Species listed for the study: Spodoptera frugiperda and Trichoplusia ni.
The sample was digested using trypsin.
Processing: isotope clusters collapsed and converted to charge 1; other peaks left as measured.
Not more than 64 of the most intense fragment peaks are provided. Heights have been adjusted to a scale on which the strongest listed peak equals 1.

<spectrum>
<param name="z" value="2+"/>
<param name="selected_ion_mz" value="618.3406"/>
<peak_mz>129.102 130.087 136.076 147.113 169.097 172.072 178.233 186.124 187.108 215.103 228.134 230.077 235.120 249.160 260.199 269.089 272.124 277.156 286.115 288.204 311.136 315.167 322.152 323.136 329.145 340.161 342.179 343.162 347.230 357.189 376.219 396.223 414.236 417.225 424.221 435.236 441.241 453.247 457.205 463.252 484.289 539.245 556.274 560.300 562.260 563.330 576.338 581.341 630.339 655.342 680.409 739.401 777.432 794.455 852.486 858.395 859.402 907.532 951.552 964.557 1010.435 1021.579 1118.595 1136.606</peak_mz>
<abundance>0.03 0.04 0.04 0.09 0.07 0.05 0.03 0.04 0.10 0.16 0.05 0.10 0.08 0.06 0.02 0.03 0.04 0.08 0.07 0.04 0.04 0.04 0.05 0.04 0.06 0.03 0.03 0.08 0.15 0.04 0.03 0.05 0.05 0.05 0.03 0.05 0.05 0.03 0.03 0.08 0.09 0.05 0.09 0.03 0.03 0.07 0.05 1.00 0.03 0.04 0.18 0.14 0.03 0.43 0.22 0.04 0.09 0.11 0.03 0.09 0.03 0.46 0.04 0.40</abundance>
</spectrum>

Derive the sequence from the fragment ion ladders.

Charge 2+ and m/z 618.3406 put the neutral mass of the precursor at 1234.667 Da.

Start at 19.018 (water plus a proton) and follow the y series from the C-terminus:
y1 147.113: +128.095 = K
y2 260.199: +113.086 = L/I
y3 347.230: +87.031 = S
y4 484.289: +137.059 = H
y5 581.341: +97.052 = P
y6 680.409: +99.068 = V
y7 794.455: +114.046 = N
y8 907.532: +113.077 = L/I
y9 964.557: +57.025 = G
y10 1021.579: +57.022 = G
y11 1136.606: +115.027 = D
Gap from the last y ion to MH+: 99.07 = V

b fragments, read from the N-terminus, starting with one proton (1.007):
b2 215.103: +214.096 = possibly D + V
b3 272.124: +57.021 = G
b4 329.145: +57.021 = G
b6 556.274: +227.129 = possibly A + R, or L/I + N, or Q + V
b7 655.342: +99.068 = V

Spectrum assigned to VDGGLNVPHSIK (calc. 1234.667 Da). The steps do not tell L from I, so the letters chosen there are not shown by the ladders.

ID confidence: 99%
Labelled peaks: 581.341 y5, 1021.579 y10, 794.455 y7, 1136.606 y11, 680.409 y6, 215.103 b2, 347.230 y3, 907.532 y8, 187.108 a2, 230.077 internal-DGG, 964.557 y9, 147.113 y1, 556.274 b6, 484.289 y4, 343.162 internal-DGGL, 235.120 internal-PH, 563.330 y5-18, 329.145 b4, 322.152 internal-PHS, 228.134 internal-LN, 539.245 b6-17, 435.236 internal-PHSI, 655.342 b7, 1118.595 y11-18, 130.087 y1-17, 272.124 b3, 311.136 b4-18, 777.432 y7-17, 342.179 internal-GGLN, 129.102 y1-18, 424.221 b5-18, 560.300 y11-17^2+, 260.199 y2